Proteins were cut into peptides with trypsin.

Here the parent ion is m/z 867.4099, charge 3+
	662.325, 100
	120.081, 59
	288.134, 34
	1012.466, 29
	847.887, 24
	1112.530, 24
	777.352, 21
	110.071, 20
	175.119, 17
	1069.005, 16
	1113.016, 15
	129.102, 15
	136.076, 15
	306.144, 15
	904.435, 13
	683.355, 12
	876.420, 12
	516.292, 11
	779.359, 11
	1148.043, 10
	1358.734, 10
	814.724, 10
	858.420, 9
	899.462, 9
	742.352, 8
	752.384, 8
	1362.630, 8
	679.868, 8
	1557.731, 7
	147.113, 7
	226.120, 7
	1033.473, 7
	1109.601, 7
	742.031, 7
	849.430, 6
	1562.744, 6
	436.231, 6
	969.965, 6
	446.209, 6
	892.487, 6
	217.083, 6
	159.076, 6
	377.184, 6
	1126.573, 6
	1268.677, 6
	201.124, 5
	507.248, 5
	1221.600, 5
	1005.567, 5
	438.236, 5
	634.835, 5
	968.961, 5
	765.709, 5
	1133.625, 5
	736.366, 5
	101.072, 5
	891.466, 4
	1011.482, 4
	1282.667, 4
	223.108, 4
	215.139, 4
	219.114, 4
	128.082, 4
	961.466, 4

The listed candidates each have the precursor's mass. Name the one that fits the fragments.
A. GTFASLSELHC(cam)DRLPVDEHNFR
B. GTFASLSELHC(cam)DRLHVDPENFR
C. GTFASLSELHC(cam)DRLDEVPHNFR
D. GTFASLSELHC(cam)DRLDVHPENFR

GTFASLSELHC(cam)DRLHVDPENFR, candidate B. The counts of b and y ions that match are 18 for A, 22 for B, 18 for C and 20 for D.

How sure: 90%
Peak annotations: 662.325 [y_5+]; 120.081 [immonium F]; 288.134 [b_3-H2O+]; 1012.466 [y_16++]; 847.887 [y_13++]; 1112.530 [y_18++]; 777.352 [y_6+]; 110.071 [immonium H]; 175.119 [y_1+]; 1069.005 [y_17++]; 306.144 [b_3+]; 904.435 [y_14++]; 876.420 [y_7+]; 779.359 [y_12++]; 1148.043 [y_19++]; 814.724 [y_20+++]; 858.420 [y_7-H2O+]; 1557.731 [y_12+]; 436.231 [y_3+]; 969.965 [b_17++]; 446.209 [b_5-H2O+]; 217.083 [int SE]; 159.076 [b_2+]; 377.184 [b_4+]; 1126.573 [y_9+]; 201.124 [int SL]; 507.248 [y_8++]; 1221.600 [y_20++]; 968.961 [y_15++]; 1282.667 [y_10+]; 219.114 [int FA]; 961.466 [b_17-NH3++]